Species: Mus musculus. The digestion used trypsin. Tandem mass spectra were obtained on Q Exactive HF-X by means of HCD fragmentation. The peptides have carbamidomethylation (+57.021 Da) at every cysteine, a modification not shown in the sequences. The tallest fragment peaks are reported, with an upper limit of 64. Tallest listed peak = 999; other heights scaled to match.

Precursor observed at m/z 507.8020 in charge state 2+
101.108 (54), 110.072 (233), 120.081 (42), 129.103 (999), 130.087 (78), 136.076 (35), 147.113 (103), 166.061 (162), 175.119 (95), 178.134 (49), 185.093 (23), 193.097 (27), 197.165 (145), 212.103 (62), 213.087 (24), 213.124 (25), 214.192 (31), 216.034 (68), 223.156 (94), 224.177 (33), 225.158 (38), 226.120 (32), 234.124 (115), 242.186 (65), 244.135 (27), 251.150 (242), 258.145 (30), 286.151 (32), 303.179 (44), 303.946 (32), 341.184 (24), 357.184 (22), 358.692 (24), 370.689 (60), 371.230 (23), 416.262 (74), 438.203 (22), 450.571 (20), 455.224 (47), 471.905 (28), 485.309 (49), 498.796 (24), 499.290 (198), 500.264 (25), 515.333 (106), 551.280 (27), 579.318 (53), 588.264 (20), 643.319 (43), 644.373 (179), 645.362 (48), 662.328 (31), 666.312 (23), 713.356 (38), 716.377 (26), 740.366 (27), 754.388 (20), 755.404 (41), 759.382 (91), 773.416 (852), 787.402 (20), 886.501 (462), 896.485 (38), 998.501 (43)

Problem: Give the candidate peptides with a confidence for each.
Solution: KIEEVIQR, probability 0.99

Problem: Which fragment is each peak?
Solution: 101.108 a1, 175.119 y1, 214.192 a2, 224.177 b2-H2O, 225.158 b2-NH3, 242.186 b2, 286.151 y2-NH3, 303.179 y2, 371.230 b3, 416.262 y3, 498.796 precursor-H2O++, 499.290 precursor-NH3++, 515.333 y4, 644.373 y5, 755.404 y6-H2O, 773.416 y6, 886.501 y7

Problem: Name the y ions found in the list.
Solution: y1, y2, y3, y4, y5, y6 and y7.

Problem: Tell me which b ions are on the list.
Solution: b2 and b3.

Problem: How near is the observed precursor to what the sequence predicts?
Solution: The computed m/z is 507.8007; the error is therefore +2.5 ppm.